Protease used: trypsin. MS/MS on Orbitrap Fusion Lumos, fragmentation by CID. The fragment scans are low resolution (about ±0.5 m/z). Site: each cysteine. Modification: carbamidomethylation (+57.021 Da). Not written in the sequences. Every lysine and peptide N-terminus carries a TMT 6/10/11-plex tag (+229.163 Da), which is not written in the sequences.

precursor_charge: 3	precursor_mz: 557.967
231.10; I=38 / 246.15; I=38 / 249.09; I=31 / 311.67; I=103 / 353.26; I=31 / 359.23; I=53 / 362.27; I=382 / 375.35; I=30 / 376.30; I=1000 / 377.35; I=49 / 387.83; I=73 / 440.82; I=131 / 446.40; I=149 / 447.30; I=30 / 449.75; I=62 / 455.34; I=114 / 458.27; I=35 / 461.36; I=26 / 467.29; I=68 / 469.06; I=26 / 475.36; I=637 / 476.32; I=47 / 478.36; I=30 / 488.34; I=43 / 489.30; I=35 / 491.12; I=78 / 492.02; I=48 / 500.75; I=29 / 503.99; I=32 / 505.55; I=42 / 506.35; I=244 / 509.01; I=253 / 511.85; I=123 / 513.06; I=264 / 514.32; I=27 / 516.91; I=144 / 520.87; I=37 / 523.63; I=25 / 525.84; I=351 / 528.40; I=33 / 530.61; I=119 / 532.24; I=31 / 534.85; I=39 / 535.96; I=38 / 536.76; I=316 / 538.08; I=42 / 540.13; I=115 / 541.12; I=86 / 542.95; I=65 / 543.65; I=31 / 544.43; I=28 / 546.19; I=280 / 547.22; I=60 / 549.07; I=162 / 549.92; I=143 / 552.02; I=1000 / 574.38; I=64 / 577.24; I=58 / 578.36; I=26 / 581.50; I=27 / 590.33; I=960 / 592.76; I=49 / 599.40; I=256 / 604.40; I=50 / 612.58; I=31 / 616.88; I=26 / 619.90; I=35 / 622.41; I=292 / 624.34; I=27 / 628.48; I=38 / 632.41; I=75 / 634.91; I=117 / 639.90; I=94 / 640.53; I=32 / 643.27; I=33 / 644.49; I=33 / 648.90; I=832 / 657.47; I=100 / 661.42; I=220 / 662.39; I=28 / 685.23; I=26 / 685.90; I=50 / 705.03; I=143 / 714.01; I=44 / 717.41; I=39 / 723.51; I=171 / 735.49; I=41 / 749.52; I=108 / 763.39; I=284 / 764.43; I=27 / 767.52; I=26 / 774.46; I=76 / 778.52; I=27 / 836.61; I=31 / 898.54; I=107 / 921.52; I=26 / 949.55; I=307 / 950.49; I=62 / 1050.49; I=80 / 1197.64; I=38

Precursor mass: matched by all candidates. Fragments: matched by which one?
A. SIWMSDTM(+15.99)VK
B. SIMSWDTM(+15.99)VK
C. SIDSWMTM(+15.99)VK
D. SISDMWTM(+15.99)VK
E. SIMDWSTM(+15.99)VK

SISDMWTM(+15.99)VK, candidate D.

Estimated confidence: 0.99
Ions assigned:
* 376.30 = y1 +K
* 475.36 = y2 +V
* 622.41 = y3 +M(+15.99)
* 311.67 = y3 2+
* 723.51 = y4 +T
* 362.27 = y4 2+
* 455.34 = y5 2+ +W
* 520.87 = y6 2+ +M
* 632.41 = b4
* 763.39 = b5 +M
* 949.55 = b6 +W
* 1050.49 = b7 +T
* 525.84 = b7 2+
* 1197.64 = b8 +M(+15.99)
* 599.40 = b8 2+
* 648.90 = b9 2+ +V
* 359.23 = y1-NH3
* 446.40 = y5-H2O 2+
* 511.85 = y6-H2O 2+
* 516.91 = b7-H2O 2+
* 590.33 = b8-H2O 2+
* 639.90 = b9-H2O 2+
* 552.02 = parent-H2O 3+
* 377.35 = y1 isotope
* 476.32 = y2 isotope
* 764.43 = b5 isotope
* 950.49 = b6 isotope